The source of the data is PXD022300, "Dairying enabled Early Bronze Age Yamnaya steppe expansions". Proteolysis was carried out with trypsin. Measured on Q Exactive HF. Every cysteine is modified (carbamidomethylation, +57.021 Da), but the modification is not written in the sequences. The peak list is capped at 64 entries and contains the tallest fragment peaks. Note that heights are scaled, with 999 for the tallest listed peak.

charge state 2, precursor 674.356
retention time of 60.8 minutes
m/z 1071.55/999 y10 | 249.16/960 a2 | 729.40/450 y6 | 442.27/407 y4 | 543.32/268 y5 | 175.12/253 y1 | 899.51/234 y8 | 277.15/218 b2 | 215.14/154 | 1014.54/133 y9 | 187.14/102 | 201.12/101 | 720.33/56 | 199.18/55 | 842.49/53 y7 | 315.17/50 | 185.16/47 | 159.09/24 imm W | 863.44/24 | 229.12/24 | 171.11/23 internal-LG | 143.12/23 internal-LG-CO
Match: YLGDGLWTPGIR - confident
Molecular formula: C63H94N16O17; Explained intensity: 87%; Bond coverage: 8 of 11; Neutral mass: 1346.697 Da; Residues the ladder does not order: Y1-L2, P9-I11